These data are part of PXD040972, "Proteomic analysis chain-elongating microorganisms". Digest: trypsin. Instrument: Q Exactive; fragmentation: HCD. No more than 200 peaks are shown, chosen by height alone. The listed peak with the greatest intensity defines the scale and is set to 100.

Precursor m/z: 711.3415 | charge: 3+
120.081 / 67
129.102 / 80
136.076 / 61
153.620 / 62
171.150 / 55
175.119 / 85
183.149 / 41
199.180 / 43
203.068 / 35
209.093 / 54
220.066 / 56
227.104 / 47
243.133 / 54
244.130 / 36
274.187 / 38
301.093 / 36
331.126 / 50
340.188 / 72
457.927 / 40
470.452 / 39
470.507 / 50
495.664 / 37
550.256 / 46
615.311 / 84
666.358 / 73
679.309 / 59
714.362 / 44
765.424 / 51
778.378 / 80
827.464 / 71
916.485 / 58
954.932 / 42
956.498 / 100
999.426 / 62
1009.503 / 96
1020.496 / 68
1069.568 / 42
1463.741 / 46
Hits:
1. SDQVDDPELIELVEM(+15.99)EVR | 0.99
Theoretical neutral mass: 2130.9991 Da
Precursor error: +1.7 ppm
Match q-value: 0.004
Observed mass: 2131.003 Da
Peaks accounted for: y1 (175.119), b2 (203.068), y2 (274.187), b3 (331.126), int. PEL (340.188), y4 (550.256), y5-CH4SO (615.311), y5 (679.309), y6 (778.378), y7-CH4SO (827.464), b9 (999.426), y8 (1020.496)